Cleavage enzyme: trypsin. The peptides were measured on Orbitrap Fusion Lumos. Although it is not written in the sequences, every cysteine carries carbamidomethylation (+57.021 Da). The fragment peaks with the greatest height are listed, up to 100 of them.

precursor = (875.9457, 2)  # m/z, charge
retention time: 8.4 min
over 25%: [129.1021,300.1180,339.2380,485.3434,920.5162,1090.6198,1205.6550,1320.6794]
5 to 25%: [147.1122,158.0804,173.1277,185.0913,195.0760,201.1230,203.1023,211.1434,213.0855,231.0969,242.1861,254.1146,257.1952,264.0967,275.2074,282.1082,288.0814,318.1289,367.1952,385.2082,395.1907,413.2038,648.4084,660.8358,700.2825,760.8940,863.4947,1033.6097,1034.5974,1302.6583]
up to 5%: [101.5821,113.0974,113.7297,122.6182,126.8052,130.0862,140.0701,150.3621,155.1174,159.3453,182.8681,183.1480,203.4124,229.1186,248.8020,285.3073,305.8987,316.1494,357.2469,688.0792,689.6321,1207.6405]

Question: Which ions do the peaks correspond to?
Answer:
* 147.11 = y1 +K
* 275.21 = y2 +K
* 485.34 = y4 +PL
* 648.41 = y5 +Y
* 863.49 = y7 +SQ
* 920.52 = y8 +G
* 1033.61 = y9 +L
* 1090.62 = y10 +G
* 1205.66 = y11 +D
* 1320.68 = y12 +D
* 660.84 = y12 2+
* 760.89 = y14 2+ +SI
* 231.10 = b2 +ET
* 318.13 = b3 +S
* 129.10 = y1-H2O
* 130.09 = y1-NH3
* 257.20 = y2-H2O
* 1302.66 = y12-H2O
* 213.09 = b2-H2O
* 300.12 = b3-H2O
* 413.20 = b4-H2O
* 700.28 = b7-H2O
* 203.10 = a2
* 173.13 = internal-SI-CO
* 183.15 = internal-PL-CO
* 201.12 = internal-SI
* 211.14 = internal-PL
* 229.12 = internal-ID
* 242.19 = internal-LK
* 288.08 = internal-DDG
* 316.15 = internal-SID
* 339.24 = internal-PLK

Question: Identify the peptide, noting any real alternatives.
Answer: ETSIDDGLGSQYPLKK
Reliability: high, 99%

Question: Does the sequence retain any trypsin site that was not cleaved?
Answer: 1; cleavage was missed after K15.